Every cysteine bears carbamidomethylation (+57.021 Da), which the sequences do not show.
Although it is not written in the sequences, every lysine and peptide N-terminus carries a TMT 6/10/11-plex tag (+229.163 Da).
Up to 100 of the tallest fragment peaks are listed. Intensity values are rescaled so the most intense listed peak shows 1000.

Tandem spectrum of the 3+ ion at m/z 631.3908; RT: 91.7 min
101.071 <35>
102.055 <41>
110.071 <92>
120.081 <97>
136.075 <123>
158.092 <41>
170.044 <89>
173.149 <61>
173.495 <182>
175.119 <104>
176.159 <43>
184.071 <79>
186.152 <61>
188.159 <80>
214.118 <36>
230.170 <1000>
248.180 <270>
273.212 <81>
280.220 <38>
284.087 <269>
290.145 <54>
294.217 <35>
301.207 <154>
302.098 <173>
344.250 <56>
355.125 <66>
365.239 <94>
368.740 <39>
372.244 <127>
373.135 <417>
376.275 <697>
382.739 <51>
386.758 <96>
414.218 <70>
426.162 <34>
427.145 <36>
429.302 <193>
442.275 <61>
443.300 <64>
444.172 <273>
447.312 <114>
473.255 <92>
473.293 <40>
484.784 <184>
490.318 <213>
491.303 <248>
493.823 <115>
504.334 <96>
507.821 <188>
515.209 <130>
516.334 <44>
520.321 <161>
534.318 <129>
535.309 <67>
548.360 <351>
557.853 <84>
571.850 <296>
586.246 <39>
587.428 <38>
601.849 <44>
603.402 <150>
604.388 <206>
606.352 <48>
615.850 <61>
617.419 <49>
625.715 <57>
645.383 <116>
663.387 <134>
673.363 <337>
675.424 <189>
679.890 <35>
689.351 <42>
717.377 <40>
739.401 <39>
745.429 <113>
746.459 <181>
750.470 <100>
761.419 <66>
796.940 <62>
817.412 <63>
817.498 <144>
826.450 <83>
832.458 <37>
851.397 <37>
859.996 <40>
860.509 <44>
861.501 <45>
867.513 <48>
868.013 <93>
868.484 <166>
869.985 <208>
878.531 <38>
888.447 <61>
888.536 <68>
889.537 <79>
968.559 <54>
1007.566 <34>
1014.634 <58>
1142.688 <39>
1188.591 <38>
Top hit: KQGLEQFINK
Confidence: 0.99
Not ruled out: none found
Modifications: only the fixed ones | Formula: C78[13C]12H149N18[15N]3O22 | Calculated mass: 1891.1500 Da | Precursor error: +0.3 ppm | Explained intensity: 29% | Bonds covered: 8 of 9 | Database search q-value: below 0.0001 | Residues the ladder does not order: Q2-G3
Fragment assignments:
y1	376.275
y2	490.318
y3	603.402
y4	750.470
y5	878.531
y6	1007.566
b1	587.428
b1^2+	294.217
b3^2+	386.758
b4^2+	443.300
b5	1014.634
b5^2+	507.821
b6	1142.688
b6^2+	571.850
b7^2+	645.383
y2-17	473.293
y5-17	861.501
parent-17^3+	625.715
immonium Q	101.071
immonium E	102.055
immonium F	120.081
whole tag	230.170

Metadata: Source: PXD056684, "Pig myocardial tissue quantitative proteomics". The analysed material came from Sus scrofa domesticus. The study asks how low cumulative doses of doxorubicin affect the myocardium of pigs with pre-existing left ventricular pressure overload from aortic banding. Sixteen pigs were split into control, doxorubicin, banding and banding plus doxorubicin groups, and the heart tissue was analysed by TMT10plex quantitative proteomics, with groups mixed within each multiplex run. Recorded for this sample: strain: Large White; material: myocardial tissue. The protein sample was treated with trypsin for digestion. Fragmentation was carried out by HCD, with Orbitrap Fusion as the instrument.